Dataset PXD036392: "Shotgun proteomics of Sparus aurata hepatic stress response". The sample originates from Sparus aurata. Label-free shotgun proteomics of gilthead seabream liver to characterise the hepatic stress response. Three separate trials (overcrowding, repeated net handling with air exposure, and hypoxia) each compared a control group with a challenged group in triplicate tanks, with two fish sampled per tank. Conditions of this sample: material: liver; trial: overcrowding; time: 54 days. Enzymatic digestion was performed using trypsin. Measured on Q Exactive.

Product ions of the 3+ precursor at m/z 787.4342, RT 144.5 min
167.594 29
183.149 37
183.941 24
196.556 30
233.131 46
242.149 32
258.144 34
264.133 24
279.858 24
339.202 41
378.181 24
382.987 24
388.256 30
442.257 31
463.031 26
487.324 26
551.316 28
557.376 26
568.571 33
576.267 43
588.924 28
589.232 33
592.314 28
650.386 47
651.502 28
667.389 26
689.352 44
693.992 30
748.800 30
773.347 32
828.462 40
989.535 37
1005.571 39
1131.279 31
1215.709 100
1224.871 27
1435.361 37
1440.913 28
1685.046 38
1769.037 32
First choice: M[+15.9949]ISDLIASGIQPLQNLYVIQK (fairly high)
PTMs: oxidation on M1
Precursor mass error: -0.6 ppm
Matched intensity: 36%
Cleavages seen: 7 of 20
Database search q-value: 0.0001
Organism: Sparus aurata
Order taken from the database: M1-L5, A7-Q11, P12-L13, Q14-L16, I19-K21
Fragment ions:
167.594 29 none
183.149 37 none
183.941 24 none
196.556 30 none
233.131 46 a2
242.149 32 none
258.144 34 y2-NH3
264.133 24 none
279.858 24 none
339.202 41 IQP internal
378.181 24 none
382.987 24 none
388.256 30 y3
442.257 31 none
463.031 26 none
487.324 26 y4
551.316 28 y9-NH3^2
557.376 26 none
568.571 33 none
576.267 43 b5
588.924 28 none
589.232 33 none
592.314 28 none
650.386 47 y5
651.502 28 none
667.389 26 none
689.352 44 b6
693.992 30 none
748.800 30 none
773.347 32 none
828.462 40 none
989.535 37 none
1005.571 39 y8
1131.279 31 none
1215.709 100 y10
1224.871 27 none
1435.361 37 none
1440.913 28 none
1685.046 38 none
1769.037 32 none